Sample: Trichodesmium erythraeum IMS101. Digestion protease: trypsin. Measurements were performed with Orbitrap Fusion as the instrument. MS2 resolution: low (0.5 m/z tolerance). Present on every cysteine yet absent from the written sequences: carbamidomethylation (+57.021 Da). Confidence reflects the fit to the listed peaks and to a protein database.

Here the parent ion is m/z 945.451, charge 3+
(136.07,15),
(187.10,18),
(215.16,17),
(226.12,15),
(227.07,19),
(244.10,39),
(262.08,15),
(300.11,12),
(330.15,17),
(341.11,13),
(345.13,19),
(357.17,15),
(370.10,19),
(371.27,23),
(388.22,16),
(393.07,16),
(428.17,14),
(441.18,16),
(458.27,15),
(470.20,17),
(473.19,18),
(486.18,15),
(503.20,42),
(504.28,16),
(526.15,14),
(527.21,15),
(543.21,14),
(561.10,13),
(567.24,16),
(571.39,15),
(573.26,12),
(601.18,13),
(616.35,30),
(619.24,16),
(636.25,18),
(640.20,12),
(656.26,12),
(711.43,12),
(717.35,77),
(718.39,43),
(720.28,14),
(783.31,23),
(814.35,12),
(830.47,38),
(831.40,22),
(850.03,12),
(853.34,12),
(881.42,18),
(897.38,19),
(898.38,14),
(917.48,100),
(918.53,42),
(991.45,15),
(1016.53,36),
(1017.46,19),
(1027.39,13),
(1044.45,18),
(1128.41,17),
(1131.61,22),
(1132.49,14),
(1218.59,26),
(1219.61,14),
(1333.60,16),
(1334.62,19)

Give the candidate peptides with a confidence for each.
1) DKNDYFNFTLDQDSDVSLTLDQLK (0.99)

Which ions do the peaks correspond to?
imm Y at 136.07; b2-H2O at 226.12; b2-NH3 at 227.07; b2 at 244.10; a3 at 330.15; b3-NH3 at 341.11; y3 at 388.22; b4 at 473.19; y4 at 503.20; y4 iso1 at 504.28; b9++ at 573.26; y5 at 616.35; b5-NH3 at 619.24; b5 at 636.25; y6 at 717.35; y6 iso1 at 718.39; b6 at 783.31; y7 at 830.47; y7 iso1 at 831.40; b7 at 897.38; b7 iso1 at 898.38; y8 at 917.48; y8 iso1 at 918.53; y9 at 1016.53; y9 iso1 at 1017.46; b8-NH3 at 1027.39; b8 at 1044.45; b9-NH3 at 1128.41; y10 at 1131.61; y10 iso1 at 1132.49; y11 at 1218.59; y11 iso1 at 1219.61; y12 at 1333.60

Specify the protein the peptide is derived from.
Peptidase-like (Tery_1892, Q114C6), residues 152 to 175.

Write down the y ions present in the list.
y3, y4, y5, y6, y7, y8, y9, y10, y11 and y12.

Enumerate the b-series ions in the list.
b2, b4, b5, b6, b7, b8 and b9.